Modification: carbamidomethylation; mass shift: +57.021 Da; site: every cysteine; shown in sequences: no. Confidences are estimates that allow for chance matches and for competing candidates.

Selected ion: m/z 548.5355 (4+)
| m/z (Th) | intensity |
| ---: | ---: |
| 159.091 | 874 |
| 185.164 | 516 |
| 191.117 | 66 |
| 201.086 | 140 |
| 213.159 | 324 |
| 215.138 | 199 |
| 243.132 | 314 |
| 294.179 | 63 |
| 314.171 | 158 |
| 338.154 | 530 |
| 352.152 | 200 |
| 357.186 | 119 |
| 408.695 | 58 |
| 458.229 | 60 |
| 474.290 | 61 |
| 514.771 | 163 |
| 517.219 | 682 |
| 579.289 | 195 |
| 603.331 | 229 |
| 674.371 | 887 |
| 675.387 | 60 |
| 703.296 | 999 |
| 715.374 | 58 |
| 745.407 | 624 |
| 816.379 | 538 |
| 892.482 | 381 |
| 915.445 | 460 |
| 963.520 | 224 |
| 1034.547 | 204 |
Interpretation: RAECWIVLEAAFAAEEVVK (99%)
PTMs: only the fixed ones
Formula: C99H155N25O29S
Calculated monoisotopic mass: 2190.1143 Da
Error: -0.7 ppm
Bonds covered: 13 of 18
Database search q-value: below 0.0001
From protein: 30S ribosomal protein S1 (rpsA, Q88M03)
Taxon: Pseudomonas putida
Assigned peaks: y4 (474.290) | y5 (603.331) | y6 (674.371) | y7 (745.407) | y8 (892.482) | y9 (963.520) | y10 (1034.547) | b3 (357.186) | b4 (517.219) | b5 (703.296) | b5^2 (352.152) | b6 (816.379) | b6^2 (408.695) | b7 (915.445) | b7^2 (458.229) | b8^2 (514.771) | b9^2 (579.289) | internal IV-CO (185.164) | internal AE (201.086) | internal IV (213.159) | internal LE-CO (215.138) | internal LE (243.132) | internal LEA (314.171) | imm. W (159.091)

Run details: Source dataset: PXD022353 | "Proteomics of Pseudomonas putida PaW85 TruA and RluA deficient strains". The specimen is from Pseudomonas putida KT2440. Conditions of this sample: strain: PaW85 (KT2440 isogenic); material: whole cells; genotype: rluA deletion; medium: M9 glucose + casamino acids; time: mid-log phase. The peptides result from digestion with trypsin. Spectra were acquired on LTQ Orbitrap XL.